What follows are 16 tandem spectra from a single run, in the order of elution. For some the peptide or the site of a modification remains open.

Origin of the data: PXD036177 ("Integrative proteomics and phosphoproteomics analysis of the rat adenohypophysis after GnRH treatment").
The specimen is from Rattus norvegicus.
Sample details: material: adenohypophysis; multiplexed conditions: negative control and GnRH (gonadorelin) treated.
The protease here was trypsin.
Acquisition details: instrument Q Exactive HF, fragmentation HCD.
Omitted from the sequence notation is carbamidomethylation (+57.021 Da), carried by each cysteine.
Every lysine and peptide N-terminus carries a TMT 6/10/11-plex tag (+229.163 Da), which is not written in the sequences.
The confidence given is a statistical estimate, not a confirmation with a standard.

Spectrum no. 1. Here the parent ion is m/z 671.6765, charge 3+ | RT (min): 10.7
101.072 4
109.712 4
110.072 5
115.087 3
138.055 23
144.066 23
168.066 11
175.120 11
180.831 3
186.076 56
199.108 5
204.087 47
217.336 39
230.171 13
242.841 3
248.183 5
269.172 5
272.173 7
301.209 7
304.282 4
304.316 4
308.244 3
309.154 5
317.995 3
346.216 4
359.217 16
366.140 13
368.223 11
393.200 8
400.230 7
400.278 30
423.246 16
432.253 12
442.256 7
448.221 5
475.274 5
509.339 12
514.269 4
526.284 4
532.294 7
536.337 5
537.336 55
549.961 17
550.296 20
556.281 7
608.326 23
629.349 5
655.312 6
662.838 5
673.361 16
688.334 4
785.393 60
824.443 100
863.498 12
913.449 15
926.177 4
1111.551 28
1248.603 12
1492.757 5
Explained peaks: 101.072: immonium Q | 110.072: immonium H | 138.055: HexNAc fragment oxonium | 144.066: HexNAc fragment oxonium | 168.066: HexNAc-2H2O oxonium | 175.120: y1 | 186.076: HexNAc-H2O oxonium | 199.108: internal PT | 204.087: HexNAc oxonium | 230.171: whole tag | 269.172: b3²⁺ | 301.209: b1 | 359.217: b5-H2O²⁺ | 366.140: HexHexNAc oxonium | 368.223: b5²⁺ | 393.200: y8²⁺ | 400.230: y4 | 400.278: b2 | 423.246: b6-H2O²⁺ | 432.253: b6²⁺ | 448.221: y9-H2O²⁺ | 509.339: a3 | 514.269: y5 | 537.336: b3 | 549.961: Y0³⁺ | 550.296: Y0³⁺ isotope | 556.281: y11²⁺ | 673.361: b11²⁺ | 688.334: y7 | 785.393: y8 | 824.443: Y0²⁺ | 863.498: b6 | 913.449: y9 | 1111.551: y11 | 1248.603: y12
Putative peptide: AVHPTQPSSNPAGR + O-linked sugar of composition HexNAc1Hex1 (+365.132 Da) (site open) - 90%

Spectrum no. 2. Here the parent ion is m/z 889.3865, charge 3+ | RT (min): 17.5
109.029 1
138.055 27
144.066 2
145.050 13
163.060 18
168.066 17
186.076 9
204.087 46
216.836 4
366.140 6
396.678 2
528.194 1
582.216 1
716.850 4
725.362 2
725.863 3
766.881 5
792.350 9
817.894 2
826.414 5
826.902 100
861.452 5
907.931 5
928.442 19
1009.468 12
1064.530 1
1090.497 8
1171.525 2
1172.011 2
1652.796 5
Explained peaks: 138.055: HexNAc fragment oxonium | 144.066: HexNAc fragment oxonium | 168.066: HexNAc-2H2O oxonium | 186.076: HexNAc-H2O oxonium | 204.087: HexNAc oxonium | 366.140: HexHexNAc oxonium | 396.678: y6²⁺ | 528.194: Hex2HexNAc oxonium | 582.216: y4 | 725.362: Y0²⁺ | 725.863: Y0²⁺ isotope | 792.350: y6 | 826.902: Y1²⁺ | 928.442: Y2²⁺ | 1009.468: Y3²⁺ | 1090.497: Y4²⁺ | 1171.525: Y5²⁺ | 1652.796: Y1
Putative peptide: N(+1216.42)QSVPLSCCR - 90%

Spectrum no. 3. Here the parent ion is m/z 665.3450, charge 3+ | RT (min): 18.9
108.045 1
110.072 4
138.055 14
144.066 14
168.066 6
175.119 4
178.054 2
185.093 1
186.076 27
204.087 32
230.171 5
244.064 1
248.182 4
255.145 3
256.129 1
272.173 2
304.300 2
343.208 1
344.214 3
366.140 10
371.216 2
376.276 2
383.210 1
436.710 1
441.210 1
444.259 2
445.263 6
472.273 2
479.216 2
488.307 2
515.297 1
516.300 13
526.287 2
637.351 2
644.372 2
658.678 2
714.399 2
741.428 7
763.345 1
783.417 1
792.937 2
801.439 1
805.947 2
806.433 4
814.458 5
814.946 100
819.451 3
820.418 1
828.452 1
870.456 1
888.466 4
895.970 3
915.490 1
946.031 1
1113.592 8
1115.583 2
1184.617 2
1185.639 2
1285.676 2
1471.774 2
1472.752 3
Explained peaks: 138.055: HexNAc fragment oxonium | 144.066: HexNAc fragment oxonium | 168.066: HexNAc-2H2O oxonium | 175.119: y1 | 185.093: internal SP | 186.076: HexNAc-H2O oxonium | 204.087: HexNAc oxonium | 230.171: whole tag | 255.145: y2-NH3 | 272.173: y2 | 343.208: y3 | 344.214: b1 | 366.140: HexHexNAc oxonium | 371.216: y7²⁺ | 444.259: y4 | 445.263: b2 | 488.307: a3 | 516.300: b3 | 644.372: y6 | 714.399: b5 | 741.428: y7 | 783.417: b6-H2O | 801.439: b6 | 814.946: Y0²⁺ | 828.452: y8 | 870.456: b7-H2O | 888.466: b7 | 915.490: y9 | 1113.592: y11 | 1184.617: y12 | 1185.639: b10 | 1285.676: y13
Putative peptide: NTAPTSSPSITAPR with O-linked sugar of composition HexNAc1Hex1 (+365.132 Da) (unlocalised) - 90%

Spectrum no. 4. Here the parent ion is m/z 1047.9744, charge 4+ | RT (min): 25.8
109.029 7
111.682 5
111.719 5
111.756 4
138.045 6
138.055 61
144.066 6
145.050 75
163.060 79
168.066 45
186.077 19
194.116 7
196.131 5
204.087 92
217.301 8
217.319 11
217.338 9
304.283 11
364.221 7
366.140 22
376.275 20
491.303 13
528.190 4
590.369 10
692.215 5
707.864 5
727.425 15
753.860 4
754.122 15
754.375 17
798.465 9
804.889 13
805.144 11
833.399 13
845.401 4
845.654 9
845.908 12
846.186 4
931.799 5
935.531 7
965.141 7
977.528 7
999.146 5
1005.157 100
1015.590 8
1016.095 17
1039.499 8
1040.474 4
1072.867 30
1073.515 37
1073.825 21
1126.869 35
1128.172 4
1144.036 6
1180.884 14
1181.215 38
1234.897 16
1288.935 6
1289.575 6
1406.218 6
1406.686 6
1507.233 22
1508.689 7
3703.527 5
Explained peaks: 138.055: HexNAc fragment oxonium | 144.066: HexNAc fragment oxonium | 168.066: HexNAc-2H2O oxonium | 186.077: HexNAc-H2O oxonium | 204.087: HexNAc oxonium | 364.221: y4²⁺ | 366.140: HexHexNAc oxonium | 376.275: y1 | 491.303: y2 | 528.190: Hex2HexNAc oxonium | 590.369: y3 | 727.425: y4 | 754.122: Y1⁴⁺ | 754.375: Y1⁴⁺ isotope | 798.465: y5 | 804.889: Y2⁴⁺ | 805.144: Y2⁴⁺ isotope | 833.399: y11²⁺ | 845.401: b13²⁺ | 935.531: y6 | 1005.157: Y1³⁺ | 1072.867: Y2³⁺ | 1126.869: Y3³⁺ | 1180.884: Y4³⁺ | 1181.215: Y4³⁺ isotope | 1234.897: Y5³⁺ | 1507.233: Y1²⁺
Putative peptide: IN(+1378.48)STEAQTAHDEYWHAHVDK - 90%

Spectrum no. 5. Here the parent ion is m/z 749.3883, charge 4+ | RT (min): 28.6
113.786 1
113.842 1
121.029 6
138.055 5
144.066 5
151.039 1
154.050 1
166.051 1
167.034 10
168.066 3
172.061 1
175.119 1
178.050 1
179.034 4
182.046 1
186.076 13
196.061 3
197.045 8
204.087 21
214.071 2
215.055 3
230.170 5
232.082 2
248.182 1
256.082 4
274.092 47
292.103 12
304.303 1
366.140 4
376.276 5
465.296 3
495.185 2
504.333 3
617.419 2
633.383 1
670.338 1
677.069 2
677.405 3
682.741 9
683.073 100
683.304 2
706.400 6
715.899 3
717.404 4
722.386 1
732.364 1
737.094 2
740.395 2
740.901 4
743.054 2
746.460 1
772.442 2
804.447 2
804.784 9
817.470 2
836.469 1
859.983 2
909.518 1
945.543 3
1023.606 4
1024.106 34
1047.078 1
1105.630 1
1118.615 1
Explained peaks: 138.055: HexNAc fragment oxonium | 144.066: HexNAc fragment oxonium | 168.066: HexNAc-2H2O oxonium | 186.076: HexNAc-H2O oxonium | 204.087: HexNAc oxonium | 230.170: whole tag | 274.092: NeuAc-H2O oxonium | 292.103: NeuAc oxonium | 366.140: HexHexNAc oxonium | 376.276: y1 | 465.296: b4²⁺ | 504.333: y2 | 617.419: y3 | 683.073: Y0³⁺ | 715.899: b9²⁺ | 746.460: y4 | 772.442: b10²⁺ | 836.469: b11²⁺ | 859.983: y11²⁺ | 1024.106: Y0²⁺ | 1118.615: y8
Putative peptide: VENKPTSSELQK with O-linked sugar of composition HexNAc1Hex1NeuAc2 (+947.323 Da); the site is not settled - 90%

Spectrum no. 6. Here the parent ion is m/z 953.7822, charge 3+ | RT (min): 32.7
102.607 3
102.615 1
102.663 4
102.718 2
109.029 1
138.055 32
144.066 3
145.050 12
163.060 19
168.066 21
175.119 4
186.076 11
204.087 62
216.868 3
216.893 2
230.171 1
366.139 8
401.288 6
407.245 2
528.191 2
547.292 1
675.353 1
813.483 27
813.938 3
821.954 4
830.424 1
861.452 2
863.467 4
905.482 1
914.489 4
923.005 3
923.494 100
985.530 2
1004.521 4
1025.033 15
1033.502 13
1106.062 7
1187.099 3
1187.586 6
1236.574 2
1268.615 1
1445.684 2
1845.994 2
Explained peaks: 138.055: HexNAc fragment oxonium | 144.066: HexNAc fragment oxonium | 168.066: HexNAc-2H2O oxonium | 175.119: y1 | 186.076: HexNAc-H2O oxonium | 204.087: HexNAc oxonium | 230.171: whole tag | 366.139: HexHexNAc oxonium | 401.288: y3 | 407.245: y7²⁺ | 528.191: Hex2HexNAc oxonium | 813.483: y7 | 821.954: Y0²⁺ | 830.424: b6 | 923.494: Y1²⁺ | 985.530: y9 | 1025.033: Y2²⁺ | 1106.062: Y3²⁺ | 1845.994: Y1
Putative peptide: N(+1216.42)QSVGDPTVDLIR - 90%

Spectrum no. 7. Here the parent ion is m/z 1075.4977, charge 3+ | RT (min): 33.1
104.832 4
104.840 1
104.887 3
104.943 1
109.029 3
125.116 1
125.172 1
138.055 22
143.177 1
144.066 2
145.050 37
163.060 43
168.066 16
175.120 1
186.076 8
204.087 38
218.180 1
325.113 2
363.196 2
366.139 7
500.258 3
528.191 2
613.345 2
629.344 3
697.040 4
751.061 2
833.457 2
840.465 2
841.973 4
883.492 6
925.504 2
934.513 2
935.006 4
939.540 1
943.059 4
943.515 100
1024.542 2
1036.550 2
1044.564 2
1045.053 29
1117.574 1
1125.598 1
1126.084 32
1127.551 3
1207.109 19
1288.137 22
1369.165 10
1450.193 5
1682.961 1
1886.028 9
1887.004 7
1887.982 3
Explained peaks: 138.055: HexNAc fragment oxonium | 144.066: HexNAc fragment oxonium | 168.066: HexNAc-2H2O oxonium | 175.120: y1 | 186.076: HexNAc-H2O oxonium | 204.087: HexNAc oxonium | 363.196: y3 | 366.139: HexHexNAc oxonium | 500.258: y4 | 528.191: Hex2HexNAc oxonium | 613.345: y5 | 629.344: Y1³⁺ | 697.040: Y2³⁺ | 751.061: Y3³⁺ | 840.465: y7 | 841.973: Y0²⁺ | 939.540: y8 | 943.515: Y1²⁺ | 1045.053: Y2²⁺ | 1126.084: Y3²⁺ | 1207.109: Y4²⁺ | 1288.137: Y5²⁺ | 1682.961: Y0 | 1886.028: Y1
Putative peptide: GN(+1540.53)ETIVNLIHSTR at M+1 - 90%

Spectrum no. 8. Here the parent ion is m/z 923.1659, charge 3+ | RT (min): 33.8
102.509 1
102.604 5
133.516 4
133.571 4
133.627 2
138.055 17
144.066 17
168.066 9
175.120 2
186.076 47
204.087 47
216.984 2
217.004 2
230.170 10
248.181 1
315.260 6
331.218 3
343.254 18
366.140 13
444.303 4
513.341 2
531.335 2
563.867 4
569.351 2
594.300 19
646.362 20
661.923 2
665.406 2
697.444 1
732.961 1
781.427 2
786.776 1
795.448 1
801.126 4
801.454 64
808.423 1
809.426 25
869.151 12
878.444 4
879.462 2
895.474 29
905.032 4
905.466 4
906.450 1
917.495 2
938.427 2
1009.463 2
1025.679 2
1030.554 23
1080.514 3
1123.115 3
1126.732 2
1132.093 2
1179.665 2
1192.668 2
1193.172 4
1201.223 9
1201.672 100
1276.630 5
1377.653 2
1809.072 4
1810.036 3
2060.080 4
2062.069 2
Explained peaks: 138.055: HexNAc fragment oxonium | 144.066: HexNAc fragment oxonium | 168.066: HexNAc-2H2O oxonium | 175.120: y1 | 186.076: HexNAc-H2O oxonium | 204.087: HexNAc oxonium | 230.170: whole tag | 315.260: a1 | 343.254: b1 | 366.140: HexHexNAc oxonium | 513.341: b5²⁺ | 563.867: b6²⁺ | 569.351: b3 | 594.300: y5 | 661.923: b8²⁺ | 697.444: b9²⁺ | 732.961: b10²⁺ | 801.454: Y0³⁺ | 869.151: Y1³⁺ | 905.032: b13²⁺ | 917.495: y15²⁺ | 938.427: y8 | 1009.463: y9 | 1025.679: b5 | 1030.554: y17²⁺ | 1080.514: y10 | 1126.732: b6 | 1201.672: Y0²⁺ | 1276.630: y12 | 1377.653: y13 | 1809.072: b13 | 2060.080: y17
Putative peptide: IPEKVTPVAATQDGFTNR, carrying O-linked sugar of composition HexNAc1Hex1 (+365.132 Da) at an undetermined site - 90%

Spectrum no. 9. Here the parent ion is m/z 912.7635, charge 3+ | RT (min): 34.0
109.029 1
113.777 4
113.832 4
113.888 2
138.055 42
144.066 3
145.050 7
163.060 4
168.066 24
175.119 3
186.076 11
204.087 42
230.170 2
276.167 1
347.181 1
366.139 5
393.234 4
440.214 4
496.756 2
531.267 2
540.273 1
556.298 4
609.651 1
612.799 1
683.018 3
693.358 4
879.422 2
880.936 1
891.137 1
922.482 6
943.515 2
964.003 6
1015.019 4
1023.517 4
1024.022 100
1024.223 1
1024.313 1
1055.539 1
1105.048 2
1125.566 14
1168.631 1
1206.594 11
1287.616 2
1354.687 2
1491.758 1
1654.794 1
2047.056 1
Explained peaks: 138.055: HexNAc fragment oxonium | 144.066: HexNAc fragment oxonium | 168.066: HexNAc-2H2O oxonium | 175.119: y1 | 186.076: HexNAc-H2O oxonium | 204.087: HexNAc oxonium | 230.170: whole tag | 276.167: y2 | 347.181: b3²⁺ | 366.139: HexHexNAc oxonium | 393.234: b1 | 440.214: b5²⁺ | 496.756: b6²⁺ | 531.267: b7-H2O²⁺ | 540.273: b7²⁺ | 556.298: b2 | 612.799: b8-H2O²⁺ | 683.018: Y1³⁺ | 693.358: b3 | 879.422: b5 | 922.482: Y0²⁺ | 1024.022: Y1²⁺ | 1125.566: Y2²⁺ | 1206.594: Y3²⁺ | 1287.616: Y4²⁺
Putative peptide: YYHGELSYLN(+892.32)VTR - 90%

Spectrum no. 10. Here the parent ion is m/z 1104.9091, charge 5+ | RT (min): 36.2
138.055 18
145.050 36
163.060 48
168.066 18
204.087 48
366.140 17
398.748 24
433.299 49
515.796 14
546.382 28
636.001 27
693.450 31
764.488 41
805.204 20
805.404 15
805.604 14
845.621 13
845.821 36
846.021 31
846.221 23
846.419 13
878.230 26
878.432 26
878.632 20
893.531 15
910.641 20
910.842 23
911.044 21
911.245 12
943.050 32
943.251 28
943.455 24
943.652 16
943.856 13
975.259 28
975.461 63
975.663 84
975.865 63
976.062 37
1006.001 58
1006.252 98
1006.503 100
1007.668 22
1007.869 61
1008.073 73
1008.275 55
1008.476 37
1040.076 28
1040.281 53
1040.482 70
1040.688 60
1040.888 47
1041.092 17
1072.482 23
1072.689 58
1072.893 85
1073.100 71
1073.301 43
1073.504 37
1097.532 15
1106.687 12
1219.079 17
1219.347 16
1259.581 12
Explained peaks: 138.055: HexNAc fragment oxonium | 168.066: HexNAc-2H2O oxonium | 204.087: HexNAc oxonium | 366.140: HexHexNAc oxonium | 398.748: b5²⁺ | 433.299: y2 | 515.796: y7²⁺ | 546.382: y3 | 636.001: b15³⁺ | 693.450: y4 | 764.488: y5 | 845.621: Y2⁵⁺ | 845.821: Y2⁵⁺ isotope | 846.021: Y2⁵⁺ 2nd isotope | 846.221: Y2⁵⁺ 3rd isotope | 893.531: y6 | 1006.001: Y1⁴⁺ | 1006.252: Y1⁴⁺ isotope | 1006.503: Y1⁴⁺ 2nd isotope
Putative peptide: VVRPDSELGERPPEDN(+1702.58)QSFQYDHEAFLGK - 90%

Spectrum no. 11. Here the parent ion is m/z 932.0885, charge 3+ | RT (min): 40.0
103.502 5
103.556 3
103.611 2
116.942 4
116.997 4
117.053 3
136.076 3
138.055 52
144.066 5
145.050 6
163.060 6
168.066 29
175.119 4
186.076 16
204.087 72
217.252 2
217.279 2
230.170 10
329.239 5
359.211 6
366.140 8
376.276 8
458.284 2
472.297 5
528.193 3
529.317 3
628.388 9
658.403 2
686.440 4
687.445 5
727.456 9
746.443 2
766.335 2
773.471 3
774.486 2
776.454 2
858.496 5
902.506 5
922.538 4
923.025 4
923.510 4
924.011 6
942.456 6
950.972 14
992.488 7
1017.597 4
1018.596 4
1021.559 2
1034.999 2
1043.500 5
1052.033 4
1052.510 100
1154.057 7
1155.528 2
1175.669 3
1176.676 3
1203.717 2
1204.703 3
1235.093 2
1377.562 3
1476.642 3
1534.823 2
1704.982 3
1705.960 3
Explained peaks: 136.076: immonium Y | 138.055: HexNAc fragment oxonium | 144.066: HexNAc fragment oxonium | 168.066: HexNAc-2H2O oxonium | 175.119: y1 | 186.076: HexNAc-H2O oxonium | 204.087: HexNAc oxonium | 230.170: whole tag | 359.211: b1 | 366.140: HexHexNAc oxonium | 472.297: b2 | 528.193: Hex2HexNAc oxonium | 529.317: b3 | 628.388: b4 | 727.456: b5 | 766.335: y6 | 858.496: b6 | 950.972: Y0²⁺ | 1021.559: b7 | 1052.510: Y1²⁺ | 1154.057: Y2²⁺
Putative peptide: ELGVVMYN(+892.32)CSCLAR at M+1 - 90%

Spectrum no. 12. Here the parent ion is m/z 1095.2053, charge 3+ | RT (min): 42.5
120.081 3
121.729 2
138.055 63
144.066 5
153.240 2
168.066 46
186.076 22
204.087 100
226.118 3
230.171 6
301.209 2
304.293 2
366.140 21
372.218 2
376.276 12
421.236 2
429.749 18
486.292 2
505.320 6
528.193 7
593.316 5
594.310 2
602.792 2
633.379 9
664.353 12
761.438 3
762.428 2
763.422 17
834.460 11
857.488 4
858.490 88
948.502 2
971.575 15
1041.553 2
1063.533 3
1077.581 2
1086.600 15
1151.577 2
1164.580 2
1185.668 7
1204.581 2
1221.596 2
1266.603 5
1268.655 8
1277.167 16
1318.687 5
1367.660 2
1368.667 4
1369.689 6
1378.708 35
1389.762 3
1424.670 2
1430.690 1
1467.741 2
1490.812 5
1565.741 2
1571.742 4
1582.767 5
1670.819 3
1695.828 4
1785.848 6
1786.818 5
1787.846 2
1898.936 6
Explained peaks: 120.081: immonium F | 138.055: HexNAc fragment oxonium | 144.066: HexNAc fragment oxonium | 168.066: HexNAc-2H2O oxonium | 186.076: HexNAc-H2O oxonium | 204.087: HexNAc oxonium | 226.118: internal PQ | 230.171: whole tag | 301.209: b1 | 366.140: HexHexNAc oxonium | 372.218: y4-H2O²⁺ | 376.276: y1 | 421.236: y5-NH3²⁺ | 429.749: y5²⁺ | 486.292: y6²⁺ | 505.320: y2 | 528.193: Hex2HexNAc oxonium | 593.316: b3 | 633.379: y3 | 664.353: b4 | 761.438: y4 | 763.422: b5 | 834.460: b6 | 858.490: y5 | 948.502: b7 | 971.575: y6 | 1063.533: b8 | 1086.600: y7 | 1164.580: b9 | 1185.668: y8 | 1204.581: b10-NH3 | 1221.596: b10 | 1277.167: Y0²⁺ | 1368.667: b11 | 1378.708: Y1²⁺ | 1389.762: y10 | 1467.741: b12 | 1490.812: y11 | 1565.741: b13-NH3 | 1582.767: b13
Putative peptide: AEYAVAN(+730.26)DTGFVDIPQQEK - 90%

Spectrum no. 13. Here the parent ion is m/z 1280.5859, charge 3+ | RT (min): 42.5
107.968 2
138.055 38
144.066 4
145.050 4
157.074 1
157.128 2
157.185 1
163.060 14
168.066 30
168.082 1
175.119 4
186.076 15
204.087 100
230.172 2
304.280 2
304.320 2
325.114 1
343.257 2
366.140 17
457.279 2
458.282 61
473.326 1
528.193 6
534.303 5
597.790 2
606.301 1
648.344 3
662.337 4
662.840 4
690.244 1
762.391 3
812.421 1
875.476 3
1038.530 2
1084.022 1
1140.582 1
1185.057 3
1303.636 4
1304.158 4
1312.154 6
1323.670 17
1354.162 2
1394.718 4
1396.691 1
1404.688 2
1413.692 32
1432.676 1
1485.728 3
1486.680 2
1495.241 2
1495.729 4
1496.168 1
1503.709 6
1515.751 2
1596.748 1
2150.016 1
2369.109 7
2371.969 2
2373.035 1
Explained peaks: 138.055: HexNAc fragment oxonium | 144.066: HexNAc fragment oxonium | 168.066: HexNAc-2H2O oxonium | 175.119: y1 | 186.076: HexNAc-H2O oxonium | 204.087: HexNAc oxonium | 230.172: whole tag | 343.257: b1 | 366.140: HexHexNAc oxonium | 458.282: b2 | 528.193: Hex2HexNAc oxonium | 534.303: y4 | 648.344: y5 | 662.337: y11²⁺ | 662.840: y11²⁺ isotope | 762.391: y6 | 812.421: b5 | 875.476: y7 | 1038.530: y8 | 1312.154: Y0²⁺ | 1323.670: y11 | 1394.718: y12 | 1413.692: Y1²⁺
Putative peptide: LDPPCTN(+1216.42)TTAPSTYLNNPYVR - 90%

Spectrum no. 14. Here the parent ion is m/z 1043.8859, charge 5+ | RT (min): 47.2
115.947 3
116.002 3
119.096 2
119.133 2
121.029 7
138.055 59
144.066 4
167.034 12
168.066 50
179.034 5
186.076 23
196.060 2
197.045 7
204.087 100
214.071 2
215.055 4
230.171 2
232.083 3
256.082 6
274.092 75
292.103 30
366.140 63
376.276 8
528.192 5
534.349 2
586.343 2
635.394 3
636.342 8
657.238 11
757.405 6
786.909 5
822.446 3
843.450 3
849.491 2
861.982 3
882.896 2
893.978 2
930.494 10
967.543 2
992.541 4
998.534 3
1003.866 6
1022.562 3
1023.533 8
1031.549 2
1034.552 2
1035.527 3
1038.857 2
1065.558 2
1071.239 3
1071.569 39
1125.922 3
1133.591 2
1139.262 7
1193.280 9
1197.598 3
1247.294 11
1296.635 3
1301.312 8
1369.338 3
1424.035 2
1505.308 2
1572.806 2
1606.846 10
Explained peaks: 138.055: HexNAc fragment oxonium | 144.066: HexNAc fragment oxonium | 168.066: HexNAc-2H2O oxonium | 186.076: HexNAc-H2O oxonium | 204.087: HexNAc oxonium | 230.171: whole tag | 274.092: NeuAc-H2O oxonium | 292.103: NeuAc oxonium | 366.140: HexHexNAc oxonium | 376.276: y1 | 528.192: Hex2HexNAc oxonium | 534.349: y3 | 586.343: b3 | 635.394: y4 | 636.342: y10²⁺ | 657.238: HexHexNAcNeuAc oxonium | 757.405: b5 | 786.909: y13²⁺ | 843.450: y14²⁺ | 849.491: y6 | 893.978: y15²⁺ | 967.543: b7 | 1003.866: Y0³⁺ | 1071.569: Y1³⁺ | 1139.262: Y2³⁺ | 1193.280: Y3³⁺ | 1247.294: Y4³⁺ | 1301.312: Y5³⁺ | 1505.308: Y0²⁺ | 1572.806: y13
Putative peptide: DLQGNPIAN(+2204.77)ATISVDGIDHDVTSAK at M+1 - 90%

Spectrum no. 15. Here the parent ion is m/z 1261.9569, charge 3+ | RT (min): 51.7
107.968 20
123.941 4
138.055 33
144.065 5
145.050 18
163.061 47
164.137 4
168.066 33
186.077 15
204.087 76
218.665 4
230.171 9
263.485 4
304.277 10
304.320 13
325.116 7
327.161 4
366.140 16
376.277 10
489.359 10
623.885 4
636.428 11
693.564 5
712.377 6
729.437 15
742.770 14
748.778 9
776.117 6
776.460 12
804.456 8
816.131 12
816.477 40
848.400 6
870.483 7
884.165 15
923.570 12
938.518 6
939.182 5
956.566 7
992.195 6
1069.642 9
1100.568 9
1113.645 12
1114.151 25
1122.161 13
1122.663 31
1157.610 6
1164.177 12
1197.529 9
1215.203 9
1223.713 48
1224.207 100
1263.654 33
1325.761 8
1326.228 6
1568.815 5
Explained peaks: 138.055: HexNAc fragment oxonium | 144.065: HexNAc fragment oxonium | 168.066: HexNAc-2H2O oxonium | 186.077: HexNAc-H2O oxonium | 204.087: HexNAc oxonium | 230.171: whole tag | 366.140: HexHexNAc oxonium | 376.277: y1 | 489.359: y2 | 636.428: y3 | 729.437: b5 | 804.456: b13²⁺ | 816.131: Y1³⁺ | 923.570: y6 | 956.566: b7 | 1069.642: b8 | 1122.161: Y0²⁺ | 1122.663: Y0²⁺ isotope | 1223.713: Y1²⁺ | 1224.207: Y1²⁺ isotope
Putative peptide: LSALDNLLN(+1540.53)HSSIFLK - 90%

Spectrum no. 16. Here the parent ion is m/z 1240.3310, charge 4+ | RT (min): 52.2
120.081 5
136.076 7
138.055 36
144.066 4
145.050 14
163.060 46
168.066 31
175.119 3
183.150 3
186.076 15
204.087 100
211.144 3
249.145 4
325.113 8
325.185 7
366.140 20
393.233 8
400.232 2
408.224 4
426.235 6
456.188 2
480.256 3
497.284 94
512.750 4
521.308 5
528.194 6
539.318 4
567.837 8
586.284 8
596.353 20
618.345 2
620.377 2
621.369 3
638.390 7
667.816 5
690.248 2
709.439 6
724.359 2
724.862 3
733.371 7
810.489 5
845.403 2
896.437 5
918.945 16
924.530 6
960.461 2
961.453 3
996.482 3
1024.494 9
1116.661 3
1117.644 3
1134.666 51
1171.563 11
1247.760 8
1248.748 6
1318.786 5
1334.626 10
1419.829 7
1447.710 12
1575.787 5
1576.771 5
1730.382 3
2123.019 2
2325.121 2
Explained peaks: no assignments
Putative peptide: no confident match